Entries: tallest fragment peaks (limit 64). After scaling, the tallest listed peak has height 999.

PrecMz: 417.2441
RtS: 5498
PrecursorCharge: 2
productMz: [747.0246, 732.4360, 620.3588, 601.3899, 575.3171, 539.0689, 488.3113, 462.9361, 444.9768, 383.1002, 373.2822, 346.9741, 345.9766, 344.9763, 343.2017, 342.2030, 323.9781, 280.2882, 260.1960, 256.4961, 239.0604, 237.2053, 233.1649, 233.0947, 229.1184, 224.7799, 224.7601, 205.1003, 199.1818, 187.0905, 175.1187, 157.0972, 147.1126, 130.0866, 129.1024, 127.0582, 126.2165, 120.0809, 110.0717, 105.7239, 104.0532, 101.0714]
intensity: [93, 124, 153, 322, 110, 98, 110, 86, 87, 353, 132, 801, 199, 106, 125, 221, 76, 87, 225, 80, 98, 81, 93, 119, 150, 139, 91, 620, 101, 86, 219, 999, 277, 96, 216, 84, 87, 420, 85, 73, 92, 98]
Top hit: TMLDLIK 0.99
Mods: none; Theoretical neutral mass: 832.4728 Da; Precursor mass error: +1.0 ppm; Backbone bonds with an ion: 6 of 6; Organism: Chlamydomonas reinhardtii; Precursor neutral mass: 832.474 Da; Residues the ladder does not order: none
Matched peaks:
immonium M	104.0532
y(1)-H2O	129.1024
y(1)-NH3	130.0866
y(1)	147.1126
a(2)	205.1003
b(2)	233.0947
y(2)	260.1960
int. LDL	342.2030
y(3)	373.2822
y(4)	488.3113
y(5)	601.3899
y(6)	732.4360

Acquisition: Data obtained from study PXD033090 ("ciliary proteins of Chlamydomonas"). Material from Chlamydomonas reinhardtii was analysed. Sample details: strain: 21gr (CC-1690, mt+); genotype: wild type; material: cilia. Proteins were proteolysed with trypsin. The measurements used Q Exactive HF as the mass spectrometer and HCD for fragmentation.